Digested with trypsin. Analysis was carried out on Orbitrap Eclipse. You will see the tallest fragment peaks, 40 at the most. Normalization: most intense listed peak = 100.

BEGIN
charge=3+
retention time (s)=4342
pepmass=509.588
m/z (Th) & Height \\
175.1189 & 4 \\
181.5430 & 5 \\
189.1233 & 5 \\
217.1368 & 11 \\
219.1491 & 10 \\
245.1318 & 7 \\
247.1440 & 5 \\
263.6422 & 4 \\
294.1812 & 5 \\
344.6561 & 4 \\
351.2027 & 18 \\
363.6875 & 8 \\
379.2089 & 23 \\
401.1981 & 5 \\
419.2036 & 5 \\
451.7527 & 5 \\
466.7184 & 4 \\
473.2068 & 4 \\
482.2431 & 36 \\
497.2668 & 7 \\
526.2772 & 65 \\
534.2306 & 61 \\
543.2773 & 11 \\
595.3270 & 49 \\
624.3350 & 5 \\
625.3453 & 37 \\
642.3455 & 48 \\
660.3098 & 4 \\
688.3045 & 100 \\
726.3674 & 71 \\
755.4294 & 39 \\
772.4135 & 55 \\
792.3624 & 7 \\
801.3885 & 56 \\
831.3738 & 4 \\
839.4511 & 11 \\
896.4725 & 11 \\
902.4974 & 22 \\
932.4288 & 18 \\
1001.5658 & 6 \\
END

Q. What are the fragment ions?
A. 294.1812 -> y2 +FK, 351.2027 -> y3 +G, 482.2431 -> y4 +M, 595.3270 -> y5 +L, 726.3674 -> y6 +M, 363.6875 -> y6^2, 839.4511 -> y7 +L, 896.4725 -> y8 +G, 497.2668 -> y9^2 +P, 419.2036 -> b3 +RFD, 534.2306 -> b4 +D, 688.3045 -> b6 +PG, 344.6561 -> b6^2, 801.3885 -> b7 +L, 401.1981 -> b7^2, 932.4288 -> b8 +M, 466.7184 -> b8^2, 660.3098 -> a6, 217.1368 -> internal LM-CO, 245.1318 -> internal LM

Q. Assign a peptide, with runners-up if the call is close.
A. RFDDPGLMLMGFK
Certainty: 0.99

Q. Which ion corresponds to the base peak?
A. Peak at m/z 688.3045, assigned b6: the first 6 residues (RFDDPG), charge 1+.